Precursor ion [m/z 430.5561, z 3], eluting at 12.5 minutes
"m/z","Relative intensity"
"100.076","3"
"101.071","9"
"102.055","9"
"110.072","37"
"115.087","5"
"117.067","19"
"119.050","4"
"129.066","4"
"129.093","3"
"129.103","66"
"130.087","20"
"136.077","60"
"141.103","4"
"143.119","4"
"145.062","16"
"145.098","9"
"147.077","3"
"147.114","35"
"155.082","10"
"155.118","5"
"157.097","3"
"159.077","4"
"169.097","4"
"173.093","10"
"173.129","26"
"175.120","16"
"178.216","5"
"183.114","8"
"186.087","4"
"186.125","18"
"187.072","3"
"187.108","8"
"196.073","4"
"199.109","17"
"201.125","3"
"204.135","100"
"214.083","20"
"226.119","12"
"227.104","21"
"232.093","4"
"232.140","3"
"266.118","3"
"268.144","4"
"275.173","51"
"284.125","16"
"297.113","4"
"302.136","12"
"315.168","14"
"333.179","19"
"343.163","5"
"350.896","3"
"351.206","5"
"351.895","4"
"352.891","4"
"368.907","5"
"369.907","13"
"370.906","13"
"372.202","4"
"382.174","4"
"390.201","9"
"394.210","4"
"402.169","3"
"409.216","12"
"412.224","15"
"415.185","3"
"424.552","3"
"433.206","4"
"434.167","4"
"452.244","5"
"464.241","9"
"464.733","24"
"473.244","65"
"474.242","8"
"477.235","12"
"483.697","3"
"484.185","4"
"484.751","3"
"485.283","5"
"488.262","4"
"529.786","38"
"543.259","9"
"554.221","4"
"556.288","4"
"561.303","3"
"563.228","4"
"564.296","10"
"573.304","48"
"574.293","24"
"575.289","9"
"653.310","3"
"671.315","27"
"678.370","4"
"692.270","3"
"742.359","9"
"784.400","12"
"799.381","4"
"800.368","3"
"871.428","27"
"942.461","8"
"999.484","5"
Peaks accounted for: 147.114 (y1) | 204.135 (y2) | 275.173 (y3) | 390.201 (y4) | 477.235 (y5) | 574.293 (y6) | 409.216 (y8++) | 529.786 (y10++) | 573.304 (y11++) | 145.062 (b2) | 232.093 (b3) | 473.244 (b5) | 129.103 (y1-H2O) | 130.087 (y1-NH3) | 186.125 (y2-H2O) | 187.108 (y2-NH3) | 464.241 (y9-H2O++) | 464.733 (y9-NH3++) | 564.296 (y11-H2O++) | 214.083 (b3-H2O) | 117.067 (a2) | 424.552 (precursor-H2O+++) | 129.066 (internal AG) | 159.077 (internal DA-CO) | 173.129 (internal SL-CO) | 183.114 (internal SL-H2O) | 187.072 (internal DA) | 201.125 (internal SL) | 372.202 (internal QRS) | 485.283 (internal SLQR) | 101.071 (immonium Q) | 474.242 (b5 13C) | 575.289 (y6 13C)
Peptide call: GSSLQRSPSDAGK (very high, 99%)
Modifications: none
Intensity explained: 55%
Cleavages seen: 9 of 12
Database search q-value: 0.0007
Observed mass: 1288.646 Da
Residues whose order the peaks leave open: G1-S2, L4-Q5, R6-S7

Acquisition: Sample details: run type: standard; material: synthetic tryptic peptide pool. Spectra from Orbitrap Fusion ETD, fragmentation method HCD. Origin: chemical peptide synthesis.